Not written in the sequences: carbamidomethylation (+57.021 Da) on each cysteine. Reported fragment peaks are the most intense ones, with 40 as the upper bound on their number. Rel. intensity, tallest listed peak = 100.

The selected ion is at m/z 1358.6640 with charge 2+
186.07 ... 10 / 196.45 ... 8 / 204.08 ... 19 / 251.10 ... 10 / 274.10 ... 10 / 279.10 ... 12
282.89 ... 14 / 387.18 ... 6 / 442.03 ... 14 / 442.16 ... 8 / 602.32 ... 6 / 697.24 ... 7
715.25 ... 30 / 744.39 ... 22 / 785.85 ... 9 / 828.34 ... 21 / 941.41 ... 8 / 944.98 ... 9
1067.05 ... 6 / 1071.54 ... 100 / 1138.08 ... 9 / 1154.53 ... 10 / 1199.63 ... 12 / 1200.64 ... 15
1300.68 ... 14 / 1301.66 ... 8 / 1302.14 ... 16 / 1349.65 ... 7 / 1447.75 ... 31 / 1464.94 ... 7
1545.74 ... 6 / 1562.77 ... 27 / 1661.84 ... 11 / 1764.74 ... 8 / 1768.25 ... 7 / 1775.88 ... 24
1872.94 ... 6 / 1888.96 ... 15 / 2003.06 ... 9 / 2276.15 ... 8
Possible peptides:
  DYYSGEILNVDFTKPTEAAAEINR, probability 99%
Precursor mass error: +3.9 ppm | Bond coverage: 13 of 23 | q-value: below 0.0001 | Stretches of unproven order: D1-Y2, S4-E6, P15-E17, A20-R24
Peak annotations: 251.10 = a2 | 274.10 = int(SGE) | 279.10 = b2 | 387.18 = int(SGEI) | 442.16 = b3 | 602.32 = y5 | 697.24 = b6-H2O | 715.25 = b6 | 744.39 = y7 | 828.34 = b7 | 941.41 = b8 | 944.98 = y17++ | 1071.54 = y10 | 1138.08 = y21++ | 1154.53 = b10 | 1199.63 = y11 | 1200.64 = y11 isotope | 1300.68 = y12 | 1349.65 = precursor-H2O++ | 1447.75 = y13 | 1545.74 = y14-NH3 | 1562.77 = y14 | 1661.84 = y15 | 1775.88 = y16 | 1888.96 = y17

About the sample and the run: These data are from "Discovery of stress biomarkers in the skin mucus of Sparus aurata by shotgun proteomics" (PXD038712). The sample is from Sparus aurata. Conditions of this sample: material: skin mucus; treatment: hypoxia. Digestion: trypsin. Data acquired on Q Exactive.